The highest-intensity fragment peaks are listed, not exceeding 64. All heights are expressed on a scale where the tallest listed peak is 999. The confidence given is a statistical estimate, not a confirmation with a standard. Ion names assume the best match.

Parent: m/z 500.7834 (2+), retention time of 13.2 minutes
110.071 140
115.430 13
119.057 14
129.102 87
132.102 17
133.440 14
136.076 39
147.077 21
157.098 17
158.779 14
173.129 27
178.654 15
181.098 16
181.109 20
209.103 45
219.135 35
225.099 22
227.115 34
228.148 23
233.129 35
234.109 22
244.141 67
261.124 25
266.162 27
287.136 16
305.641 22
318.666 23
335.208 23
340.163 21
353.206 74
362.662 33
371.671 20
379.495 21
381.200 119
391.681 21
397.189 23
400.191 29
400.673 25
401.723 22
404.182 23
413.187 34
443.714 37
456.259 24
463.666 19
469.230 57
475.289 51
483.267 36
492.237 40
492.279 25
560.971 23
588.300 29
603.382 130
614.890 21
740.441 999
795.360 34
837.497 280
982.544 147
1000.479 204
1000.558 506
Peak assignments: 147.077 is y2, 234.109 is y3, 475.289 is y5, 603.382 is y6, 740.441 is y7, 837.497 is y8, 261.124 is b2, 456.259 is b8(2+), 233.129 is a2, 1000.558 is p, 266.162 is internal HK, 110.071 is imm(H), 136.076 is imm(Y)
Suggested sequence: YPHKIKSGA
P(correct): 99%
Modified residues: none; Elemental formula: C46H73N13O12; Calculated monoisotopic mass: 999.5502 Da; Intensity explained: 57%; Neutral mass: 999.552 Da; Residues whose order the peaks leave open: I5-K6

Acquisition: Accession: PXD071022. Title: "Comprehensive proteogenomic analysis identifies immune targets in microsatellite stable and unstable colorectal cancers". Sample: Homo sapiens. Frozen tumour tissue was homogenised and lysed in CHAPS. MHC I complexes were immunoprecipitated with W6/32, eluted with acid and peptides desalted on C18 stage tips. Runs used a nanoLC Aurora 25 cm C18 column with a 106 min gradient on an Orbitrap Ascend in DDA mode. Recorded for this sample: material: primary tumor tissue (colon); clinical group: colorectal adenocarcinoma; extract: HLA class I peptides (W6/32 immunoprecipitation). These peptides were analyzed without prior protease digestion. These spectra were measured on Orbitrap Ascend.